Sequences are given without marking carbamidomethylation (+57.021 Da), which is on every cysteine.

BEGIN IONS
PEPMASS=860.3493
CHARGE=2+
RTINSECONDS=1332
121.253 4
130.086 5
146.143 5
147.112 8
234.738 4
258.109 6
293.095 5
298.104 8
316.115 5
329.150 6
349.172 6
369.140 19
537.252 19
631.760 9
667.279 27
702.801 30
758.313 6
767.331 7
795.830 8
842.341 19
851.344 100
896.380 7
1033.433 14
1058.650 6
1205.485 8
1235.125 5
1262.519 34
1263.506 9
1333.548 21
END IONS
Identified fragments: 130.086 = y1-NH3+, 147.112 = y1+, 258.109 = int. GEA, 298.104 = b3-H2O+, 316.115 = b3+, 349.172 = y3+, 369.140 = b4-H2O+, 537.252 = y5+, 631.760 = y12++, 667.279 = y13++, 702.801 = y14++, 758.313 = y15-H2O++, 767.331 = y7+, 795.830 = y16++, 851.344 = parent-H2O++, 896.380 = y8+, 1033.433 = y9+, 1205.485 = y11+, 1262.519 = y12+, 1333.548 = y13+
Best match: EGEAAGGDHETESTSDK, very high
Precursor mass error: -1.6 ppm
Order taken from the database: G2-E3, G7-D8, T11-E12, S13-T14, S15-D16

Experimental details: Species sampled: Homo sapiens. Experimental condition: material: colorectal tissue, microdissected cells (FFPE); clinical group: normal mucosa. Cleaved with trypsin. Ion dissociation was performed by HCD.